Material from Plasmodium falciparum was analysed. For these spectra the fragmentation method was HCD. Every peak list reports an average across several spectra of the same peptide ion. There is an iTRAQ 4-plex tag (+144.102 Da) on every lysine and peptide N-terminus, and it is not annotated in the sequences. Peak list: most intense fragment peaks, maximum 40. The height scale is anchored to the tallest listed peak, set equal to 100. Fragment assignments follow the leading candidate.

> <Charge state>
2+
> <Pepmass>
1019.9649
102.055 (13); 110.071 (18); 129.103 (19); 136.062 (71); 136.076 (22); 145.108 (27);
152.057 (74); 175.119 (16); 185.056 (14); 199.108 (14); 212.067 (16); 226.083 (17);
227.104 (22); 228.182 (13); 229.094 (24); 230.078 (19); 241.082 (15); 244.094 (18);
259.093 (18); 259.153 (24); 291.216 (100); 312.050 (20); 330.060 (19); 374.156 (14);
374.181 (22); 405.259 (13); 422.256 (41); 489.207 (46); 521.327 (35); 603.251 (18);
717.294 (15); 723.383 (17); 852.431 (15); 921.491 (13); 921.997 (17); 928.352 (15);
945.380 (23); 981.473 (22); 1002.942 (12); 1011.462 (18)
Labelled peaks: 291.216 = y1 +K, 422.256 = y2 +M, 521.327 = y3 +V, 723.383 = y5 +SD, 852.431 = y6 +E, 981.473 = y7 +E, 259.153 = b1 +N, 374.181 = b2 +D, 489.207 = b3 +D, 603.251 = b4 +N, 717.294 = b5 +N, 945.380 = b7 +NN, 928.352 = b7-NH3, 1011.462 = p-NH3++, 229.094 = internal-NN, 230.078 = internal-DN, 241.082 = internal-EE-H2O, 259.093 = internal-EE, 102.055 = imm. E, 145.108 = cleaved tag
Best match: NDDNNNNIEESDVMK
Probability: 0.99
Molecular formula: C75[13C]6H131N23[15N]2O34S
Calculated monoisotopic mass: 2037.9153 Da
Matched intensity: 54%
Backbone bonds with an ion: 12 of 14
Stretches of unproven order: S11-D12